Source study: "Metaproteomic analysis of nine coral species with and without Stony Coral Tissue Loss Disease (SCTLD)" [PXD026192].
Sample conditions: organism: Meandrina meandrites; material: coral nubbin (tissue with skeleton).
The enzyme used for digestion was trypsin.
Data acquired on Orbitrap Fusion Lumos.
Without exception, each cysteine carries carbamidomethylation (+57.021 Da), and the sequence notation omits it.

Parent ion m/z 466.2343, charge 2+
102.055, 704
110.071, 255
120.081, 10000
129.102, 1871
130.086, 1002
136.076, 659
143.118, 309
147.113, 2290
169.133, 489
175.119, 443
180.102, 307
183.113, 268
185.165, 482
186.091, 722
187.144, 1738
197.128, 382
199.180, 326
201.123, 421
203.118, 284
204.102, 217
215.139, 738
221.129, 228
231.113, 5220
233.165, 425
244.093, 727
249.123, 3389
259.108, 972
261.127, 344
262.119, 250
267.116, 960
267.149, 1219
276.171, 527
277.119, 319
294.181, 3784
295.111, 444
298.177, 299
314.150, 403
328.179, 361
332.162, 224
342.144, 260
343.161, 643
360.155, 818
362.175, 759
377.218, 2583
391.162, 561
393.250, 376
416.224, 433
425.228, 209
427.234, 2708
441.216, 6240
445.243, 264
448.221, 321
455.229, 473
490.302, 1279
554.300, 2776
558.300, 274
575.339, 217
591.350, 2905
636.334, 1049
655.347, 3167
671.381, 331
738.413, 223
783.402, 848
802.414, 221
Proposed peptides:
1. EFTIM(ox)FK (high, 99%)
Calculated mass: 930.4521 Da
Intensity explained: 69%
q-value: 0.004
Measured neutral mass: 930.454 Da
Fragment annotation: 147.113: y1 +K, 294.181: y2 +F, 441.216: y3 +M(ox), 554.300: y4 +I, 655.347: y5 +T, 328.179: y5(2+), 802.414: y6 +F, 277.119: b2 +EF, 129.102: y1-18, 130.086: y1-17, 276.171: y2-18, 377.218: y3-64, 490.302: y4-64, 591.350: y5-64, 738.413: y6-64, 259.108: b2-18, 360.155: b3-18, 102.055: a1, 249.123: a2, 187.144: int(TI-28), 197.128: int(TI-18), 215.139: int(TI), 261.127: int(IM(ox)), 267.116: int(M(ox)F-28), 295.111: int(M(ox)F), 362.175: int(TIM(ox)), 120.081: immonium F